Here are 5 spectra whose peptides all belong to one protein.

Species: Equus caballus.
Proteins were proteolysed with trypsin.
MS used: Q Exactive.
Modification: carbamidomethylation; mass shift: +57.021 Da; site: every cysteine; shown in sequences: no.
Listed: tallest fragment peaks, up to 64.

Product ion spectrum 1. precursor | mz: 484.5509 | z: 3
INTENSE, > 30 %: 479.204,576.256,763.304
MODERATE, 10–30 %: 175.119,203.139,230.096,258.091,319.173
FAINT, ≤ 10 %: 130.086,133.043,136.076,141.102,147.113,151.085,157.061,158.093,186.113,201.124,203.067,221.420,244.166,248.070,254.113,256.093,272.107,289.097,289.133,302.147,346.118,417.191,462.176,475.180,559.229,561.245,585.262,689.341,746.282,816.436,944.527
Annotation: 175.119 [y(1)], 319.173 [y(3)], 479.204 [y(4)], 576.256 [y(5)], 689.341 [y(6)], 289.133 [b(2)], 417.191 [b(3)], 561.245 [b(5)], 763.304 [b(7)], 158.093 [y(1)-NH3], 302.147 [y(3)-NH3], 151.085 [y(3)-H2O++], 462.176 [y(4)-NH3], 559.229 [y(5)-NH3], 272.107 [b(2)-NH3], 746.282 [b(7)-NH3], 203.067 [internal SD], 230.096 [internal PC-CO], 248.070 [internal CS], 258.091 [internal PC], 289.097 [internal CQ], 346.118 [internal CQG], 133.043 [imm. C(cam)]
Match: KCQGSSDLPCSGR (99%)

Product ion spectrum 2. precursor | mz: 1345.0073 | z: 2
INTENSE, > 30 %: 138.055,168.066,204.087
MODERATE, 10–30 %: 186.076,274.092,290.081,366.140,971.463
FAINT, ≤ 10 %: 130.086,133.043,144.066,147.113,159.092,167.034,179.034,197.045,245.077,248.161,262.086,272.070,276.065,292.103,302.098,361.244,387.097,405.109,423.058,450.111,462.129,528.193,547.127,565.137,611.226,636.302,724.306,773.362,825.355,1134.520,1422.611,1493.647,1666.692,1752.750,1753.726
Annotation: 147.113 [y(1)], 248.161 [y(2)], 361.244 [y(3)], 636.302 [y(5)], 773.362 [y(6)], 971.463 [y(8)], 1134.520 [y(9)], 1422.611 [y(11)], 1493.647 [y(12)], 290.081 [b(2)], 450.111 [b(3)], 565.137 [b(4)], 130.086 [y(1)-NH3], 272.070 [b(2)-H2O], 547.127 [b(4)-H2O], 133.043 [a(1)], 262.086 [a(2)], 302.098 [internal DEG], 387.097 [internal ECD-H2O], 405.109 [internal ECD], 462.129 [internal CDEG], 611.226 [internal PTHCD], 724.306 [internal PTHCDL], 159.092 [imm. W]
Match: CECDEGWSGDACQYPTHCDLTK (99%)

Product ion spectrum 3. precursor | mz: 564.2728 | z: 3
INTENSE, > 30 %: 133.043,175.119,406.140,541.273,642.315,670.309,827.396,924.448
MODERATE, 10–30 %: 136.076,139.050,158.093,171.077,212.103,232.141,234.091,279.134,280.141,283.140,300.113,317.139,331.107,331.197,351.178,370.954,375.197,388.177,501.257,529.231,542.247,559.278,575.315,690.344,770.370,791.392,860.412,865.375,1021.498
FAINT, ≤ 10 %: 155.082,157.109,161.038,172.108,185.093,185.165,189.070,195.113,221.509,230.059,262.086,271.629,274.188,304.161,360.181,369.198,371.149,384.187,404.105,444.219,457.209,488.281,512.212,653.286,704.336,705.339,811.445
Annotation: 175.119 [y(1)], 232.141 [y(2)], 369.198 [y(3)], 529.231 [y(4)], 642.315 [y(5)], 770.370 [y(7)], 827.396 [y(8)], 924.448 [y(9)], 1021.498 [y(10)], 317.139 [b(2)], 388.177 [b(3)], 542.247 [b(5)], 271.629 [b(5)++], 670.309 [b(6)], 384.187 [b(7)++], 157.109 [y(1)-H2O], 158.093 [y(1)-NH3], 300.113 [b(2)-NH3], 371.149 [b(3)-NH3], 653.286 [b(6)-NH3], 133.043 [a(1)], 360.181 [a(3)], 155.082 [internal PG], 195.113 [internal PP], 212.103 [internal PGG], 283.140 [internal PGQ]
Match: CRAPGQPPGGALCHGR (99%)

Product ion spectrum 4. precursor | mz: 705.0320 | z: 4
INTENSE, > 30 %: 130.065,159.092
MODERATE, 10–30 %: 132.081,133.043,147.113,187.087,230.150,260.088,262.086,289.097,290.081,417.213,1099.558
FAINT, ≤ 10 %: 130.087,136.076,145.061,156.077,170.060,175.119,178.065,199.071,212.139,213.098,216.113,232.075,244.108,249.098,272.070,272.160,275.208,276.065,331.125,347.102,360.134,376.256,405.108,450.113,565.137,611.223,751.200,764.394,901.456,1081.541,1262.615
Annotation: 147.113 [y(1)], 275.208 [y(2)], 376.256 [y(3)], 764.394 [y(6)], 901.456 [y(7)], 1099.558 [y(9)], 1262.615 [y(10)], 290.081 [b(2)], 450.113 [b(3)], 565.137 [b(4)], 751.200 [b(6)], 130.087 [y(1)-NH3], 1081.541 [y(9)-H2O], 272.070 [b(2)-H2O], 133.043 [a(1)], 262.086 [a(2)], 145.061 [internal SG], 212.139 [internal TK-H2O], 216.113 [internal GW-CO], 230.150 [internal TK], 232.075 [internal AC], 244.108 [internal GW], 260.088 [internal SGD], 276.065 [internal CD], 289.097 [internal CQ], 331.125 [internal SGDA], 347.102 [internal DAC], 360.134 [internal ACQ], 405.108 [internal ECD], 611.223 [internal PTHCD], 136.076 [imm. Y], 159.092 [imm. W]
Match: CECDEGWSGDACQYPTHCDLTKK (99%)

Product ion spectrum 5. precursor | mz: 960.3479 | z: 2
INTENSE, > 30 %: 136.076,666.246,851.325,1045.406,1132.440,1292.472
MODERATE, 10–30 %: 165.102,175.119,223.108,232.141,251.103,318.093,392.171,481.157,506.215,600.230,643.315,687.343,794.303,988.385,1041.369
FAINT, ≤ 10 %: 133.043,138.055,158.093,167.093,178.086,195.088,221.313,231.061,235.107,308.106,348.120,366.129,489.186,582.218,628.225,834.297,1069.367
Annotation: 175.119 [y(1)], 232.141 [y(2)], 392.171 [y(3)], 506.215 [y(4)], 666.246 [y(5)], 794.303 [y(6)], 851.325 [y(7)], 988.385 [y(8)], 1045.406 [y(9)], 1132.440 [y(10)], 1292.472 [y(11)], 251.103 [b(2)], 366.129 [b(3)], 481.157 [b(4)], 628.225 [b(5)], 1069.367 [b(9)], 158.093 [y(1)-NH3], 489.186 [y(4)-NH3], 834.297 [y(7)-NH3], 348.120 [b(3)-H2O], 223.108 [a(2)], 600.230 [a(5)], 1041.369 [a(9)], 167.093 [internal GH-CO], 195.088 [internal GH], 231.061 [internal DD], 308.106 [internal FC], 318.093 [internal SDD], 133.043 [imm. C(cam)], 136.076 [imm. Y]
Match: YSDDFCSGHGQCNCGR (99%)

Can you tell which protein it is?
Integrin beta-like protein 1 (ITGBL1, A0A9L0SZM1).

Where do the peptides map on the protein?
CRAPGQPPGGALCHGR (51-66), CECDEGWSGDACQYPTHCDLTK (115-136), CECDEGWSGDACQYPTHCDLTKK (115-137), YSDDFCSGHGQCNCGR (283-298), KCQGSSDLPCSGR (326-338).

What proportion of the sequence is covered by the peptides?
Sequence coverage: 68/494 residues, 14%.